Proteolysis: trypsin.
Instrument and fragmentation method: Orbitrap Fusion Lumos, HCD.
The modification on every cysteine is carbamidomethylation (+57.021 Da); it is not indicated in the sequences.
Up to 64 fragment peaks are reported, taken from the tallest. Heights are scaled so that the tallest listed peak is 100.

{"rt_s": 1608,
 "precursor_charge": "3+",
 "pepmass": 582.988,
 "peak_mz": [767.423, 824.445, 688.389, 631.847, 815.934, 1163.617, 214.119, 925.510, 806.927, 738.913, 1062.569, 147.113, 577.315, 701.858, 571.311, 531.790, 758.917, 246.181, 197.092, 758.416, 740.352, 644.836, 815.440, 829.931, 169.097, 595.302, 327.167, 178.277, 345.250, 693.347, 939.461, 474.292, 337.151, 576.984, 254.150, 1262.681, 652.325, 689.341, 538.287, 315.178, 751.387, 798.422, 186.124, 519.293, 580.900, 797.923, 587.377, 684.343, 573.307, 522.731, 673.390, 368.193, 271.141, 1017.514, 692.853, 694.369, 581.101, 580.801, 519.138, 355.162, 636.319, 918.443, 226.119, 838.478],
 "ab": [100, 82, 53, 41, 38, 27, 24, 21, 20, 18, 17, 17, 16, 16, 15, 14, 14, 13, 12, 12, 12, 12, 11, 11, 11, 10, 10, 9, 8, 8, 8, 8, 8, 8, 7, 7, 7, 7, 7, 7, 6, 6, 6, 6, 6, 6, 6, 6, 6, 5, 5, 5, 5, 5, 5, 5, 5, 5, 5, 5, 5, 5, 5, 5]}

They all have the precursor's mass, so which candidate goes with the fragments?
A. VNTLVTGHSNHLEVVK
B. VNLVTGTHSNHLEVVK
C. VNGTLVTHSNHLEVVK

C (VNGTLVTHSNHLEVVK). Ion matches (b and y): 15 for A, 16 for B and 20 for C.

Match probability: 99%
Explained peaks: 147.113 (y1+), 186.124 (a2+), 197.092 (b2-NH3+), 214.119 (b2+), 246.181 (y2+), 271.141 (b3+), 345.250 (y3+), 355.162 (b4-NH3+), 474.292 (y4+), 531.790 (y9++), 573.307 (y10-H2O++), 576.984 (p-H2O+++), 577.315 (p-NH3+++), 587.377 (y5+), 631.847 (y11++), 688.389 (y12++), 692.853 (b13-H2O++), 693.347 (b13-NH3++), 701.858 (b13++), 738.913 (y13++), 751.387 (b14++), 758.416 (y14-H2O++), 758.917 (y14-NH3++), 767.423 (y14++), 815.440 (y15-H2O++), 815.934 (y15-NH3++), 824.445 (y15++), 838.478 (y7+), 925.510 (y8+), 1062.569 (y9+), 1163.617 (y10+), 1262.681 (y11+)